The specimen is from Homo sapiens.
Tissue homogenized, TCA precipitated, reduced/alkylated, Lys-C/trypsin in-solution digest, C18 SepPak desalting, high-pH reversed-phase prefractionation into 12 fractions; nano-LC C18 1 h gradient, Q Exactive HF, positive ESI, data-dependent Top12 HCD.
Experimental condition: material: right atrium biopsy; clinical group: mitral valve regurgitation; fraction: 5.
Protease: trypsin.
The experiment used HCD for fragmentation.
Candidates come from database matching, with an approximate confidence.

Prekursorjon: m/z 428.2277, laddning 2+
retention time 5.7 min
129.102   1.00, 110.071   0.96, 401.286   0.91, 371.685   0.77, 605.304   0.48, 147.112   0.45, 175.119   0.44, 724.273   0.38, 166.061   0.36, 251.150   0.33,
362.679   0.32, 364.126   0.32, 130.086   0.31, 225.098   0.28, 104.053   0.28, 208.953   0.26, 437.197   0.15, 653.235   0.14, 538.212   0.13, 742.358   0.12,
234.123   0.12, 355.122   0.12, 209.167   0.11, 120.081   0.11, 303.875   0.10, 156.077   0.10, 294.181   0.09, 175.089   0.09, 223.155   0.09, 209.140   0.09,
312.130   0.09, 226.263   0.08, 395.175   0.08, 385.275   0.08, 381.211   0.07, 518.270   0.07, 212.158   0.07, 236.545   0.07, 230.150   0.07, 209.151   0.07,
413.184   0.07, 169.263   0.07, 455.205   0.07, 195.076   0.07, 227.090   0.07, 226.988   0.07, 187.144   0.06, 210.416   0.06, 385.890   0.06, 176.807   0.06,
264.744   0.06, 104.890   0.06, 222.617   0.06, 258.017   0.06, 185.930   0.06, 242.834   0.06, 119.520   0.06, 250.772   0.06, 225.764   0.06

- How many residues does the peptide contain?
  7 residues.

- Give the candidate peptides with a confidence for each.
  1) IHSHSFK (confidence 99%)

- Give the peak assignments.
  110.07 -> imm. H; 120.08 -> imm. F; 129.10 -> y1-H2O; 130.09 -> y1-NH3; 147.11 -> y1; 223.16 -> a2; 251.15 -> b2; 294.18 -> y2; 312.13 -> internal-SHS; 362.68 -> y6-H2O++; 371.69 -> y6++; 381.21 -> y3; 518.27 -> y4; 605.30 -> y5; 742.36 -> y6